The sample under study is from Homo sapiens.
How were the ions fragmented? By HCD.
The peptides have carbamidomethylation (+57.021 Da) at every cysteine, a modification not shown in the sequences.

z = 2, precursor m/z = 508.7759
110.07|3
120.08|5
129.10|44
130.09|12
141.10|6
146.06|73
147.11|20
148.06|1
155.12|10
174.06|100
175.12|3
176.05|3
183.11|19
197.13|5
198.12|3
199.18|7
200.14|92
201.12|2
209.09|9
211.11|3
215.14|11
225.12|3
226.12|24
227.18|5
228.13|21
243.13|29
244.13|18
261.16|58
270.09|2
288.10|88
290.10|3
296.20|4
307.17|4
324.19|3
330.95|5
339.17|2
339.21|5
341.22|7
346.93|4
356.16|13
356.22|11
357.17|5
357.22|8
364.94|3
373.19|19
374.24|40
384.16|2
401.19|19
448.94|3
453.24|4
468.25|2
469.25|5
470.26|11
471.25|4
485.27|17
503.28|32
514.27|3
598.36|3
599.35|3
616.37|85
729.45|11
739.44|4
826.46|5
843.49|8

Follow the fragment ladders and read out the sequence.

At charge 2+, a precursor m/z of 508.7759 gives a neutral mass of 1015.537 Da.

y ions in order from the C-terminus, measured from water plus a proton (19.018):
y1 147.11: +128.09 = K
y2 261.16: +114.05 = N
y3 374.24: +113.08 = L/I
y4 503.28: +129.04 = E
y5 616.37: +113.09 = L/I
y6 729.45: +113.08 = L/I
y7 843.49: +114.04 = N
MH+ minus the last y ion: 173.05 = M with the terminal +42.01

b ladder, starting at 1.007 for a proton, read from the N-terminus:
b1 174.06: +173.05 = M with the terminal +42.01
b2 288.10: +114.04 = N
b3 401.19: +113.09 = L/I
b4 514.27: +113.08 = L/I

The peptide matched here is [Acetyl]-MNILEINK; its mass is calculated as 1015.537 Da. Telling L from I takes more than these masses.

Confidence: confident
Peak annotations: y1-H2O+ 129.10; y1-NH3+ 130.09; a1+ 146.06; y1+ 147.11; b1+ 174.06; int(IL-CO) 199.18; int(NI-CO) 200.14; int(LE-CO) 215.14; int(LE-H2O) 225.12; int(IL) 227.18; int(NI) 228.13; int(LE) 243.13; y2-NH3+ 244.13; y2+ 261.16; b2-H2O+ 270.09; b2+ 288.10; int(NIL) 341.22; int(ILE) 356.22; y3-NH3+ 357.22; a3+ 373.19; y3+ 374.24; b3-NH3+ 384.16; b3+ 401.19; int(NILE) 470.26; y4-H2O+ 485.27; y4+ 503.28; b4+ 514.27; y5-H2O+ 598.36; y5+ 616.37; y6+ 729.45; y7-NH3+ 826.46; y7+ 843.49